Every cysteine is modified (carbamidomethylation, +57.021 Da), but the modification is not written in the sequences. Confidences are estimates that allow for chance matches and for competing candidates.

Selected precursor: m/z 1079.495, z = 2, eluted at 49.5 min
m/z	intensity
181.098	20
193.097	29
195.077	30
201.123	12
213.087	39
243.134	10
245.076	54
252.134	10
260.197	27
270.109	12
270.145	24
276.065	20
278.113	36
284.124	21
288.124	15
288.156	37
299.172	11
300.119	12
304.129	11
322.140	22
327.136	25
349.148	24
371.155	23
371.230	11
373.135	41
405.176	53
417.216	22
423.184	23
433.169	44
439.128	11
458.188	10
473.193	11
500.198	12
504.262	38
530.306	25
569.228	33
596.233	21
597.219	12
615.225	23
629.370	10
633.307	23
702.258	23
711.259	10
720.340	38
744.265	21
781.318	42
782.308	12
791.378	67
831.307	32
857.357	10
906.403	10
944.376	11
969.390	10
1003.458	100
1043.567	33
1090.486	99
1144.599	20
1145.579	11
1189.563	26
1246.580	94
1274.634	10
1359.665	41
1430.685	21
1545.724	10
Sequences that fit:
1. ETGYYNALGVSPDASEDEIK (confidence 99%)
PTMs: none
Calculated monoisotopic mass: 2156.9750 Da
Matched intensity: 63%
Cleavages seen: 13 of 19
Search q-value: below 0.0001
Residues the ladder does not order: E1-G3, Y4-N6, D17-E18, I19-K20
Annotation:
213.087,b2-H2O+
243.134,internal EI
245.076,internal ED
260.197,y2+
270.109,b3-H2O+
278.113,internal YN
284.124,internal PDA
288.124,b3+
299.172,internal NAL
300.119,internal SPD
304.129,internal TGY-H2O
322.140,internal TGY
327.136,internal YY
349.148,internal YNA
371.155,internal SPDA
371.230,y3-H2O+
433.169,b4-H2O+
500.198,internal PDASE
504.262,y4+
596.233,b5-H2O+
615.225,internal PDASED
633.307,y5+
711.259,b6-NH3+
720.340,y6+
781.318,b7-H2O+
782.308,b7-NH3+
791.378,y7+
906.403,y8+
1003.458,y9+
1090.486,y10+
1189.563,y11+
1246.580,y12+
1359.665,y13+
1430.685,y14+

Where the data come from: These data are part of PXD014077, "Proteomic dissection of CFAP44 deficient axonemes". The sample was prepared from Leishmania mexicana MHOM/GT/2001/U1103. Recorded for this sample: strain: MHOM/GT/2001/U1103 Cas9 T7; material: flagellar skeletons (axonemes) of promastigotes; genotype: parental (Cas9 T7); extract: detergent- and salt-insoluble flagellar skeleton fraction. Enzyme used for proteolysis: trypsin. Acquisition: HCD on Q Exactive.